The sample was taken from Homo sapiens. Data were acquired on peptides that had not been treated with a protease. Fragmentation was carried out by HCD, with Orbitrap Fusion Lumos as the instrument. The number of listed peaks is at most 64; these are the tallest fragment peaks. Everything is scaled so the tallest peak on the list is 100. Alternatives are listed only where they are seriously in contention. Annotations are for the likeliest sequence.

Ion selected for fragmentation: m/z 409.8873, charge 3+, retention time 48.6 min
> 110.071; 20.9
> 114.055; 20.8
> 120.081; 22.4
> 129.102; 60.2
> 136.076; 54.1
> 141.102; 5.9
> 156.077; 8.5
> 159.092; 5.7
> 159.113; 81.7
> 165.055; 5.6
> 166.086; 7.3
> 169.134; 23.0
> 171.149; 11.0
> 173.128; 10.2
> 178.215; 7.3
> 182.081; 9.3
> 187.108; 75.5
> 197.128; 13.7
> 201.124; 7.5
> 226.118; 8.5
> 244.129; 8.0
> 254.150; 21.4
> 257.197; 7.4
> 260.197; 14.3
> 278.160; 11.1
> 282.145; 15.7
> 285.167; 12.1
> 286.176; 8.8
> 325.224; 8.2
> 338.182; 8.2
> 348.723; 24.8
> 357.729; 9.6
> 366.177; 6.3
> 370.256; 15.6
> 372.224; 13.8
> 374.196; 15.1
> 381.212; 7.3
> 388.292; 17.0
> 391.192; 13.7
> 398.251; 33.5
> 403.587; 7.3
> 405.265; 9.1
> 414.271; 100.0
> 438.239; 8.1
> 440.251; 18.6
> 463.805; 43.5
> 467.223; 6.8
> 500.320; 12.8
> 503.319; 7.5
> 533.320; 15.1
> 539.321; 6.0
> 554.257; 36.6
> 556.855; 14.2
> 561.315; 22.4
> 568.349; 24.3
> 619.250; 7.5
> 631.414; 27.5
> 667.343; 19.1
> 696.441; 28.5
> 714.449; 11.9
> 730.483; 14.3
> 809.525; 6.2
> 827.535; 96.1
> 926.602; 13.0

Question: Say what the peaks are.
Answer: 182.081 (y1), 338.182 (y2), 467.223 (y3), 554.257 (y4), 667.343 (y5), 285.167 (b2), 398.251 (b3), 561.315 (b4), 370.256 (a3), 533.320 (a4), 136.076 (imm. Y)

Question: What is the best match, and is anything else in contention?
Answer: RQLYLSERY
Confidence in the match: 0.99

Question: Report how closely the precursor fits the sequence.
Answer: The mass error is -0.6 ppm, as the calculated m/z is 409.8875.

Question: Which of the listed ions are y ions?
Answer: y1, y2, y3, y4 and y5.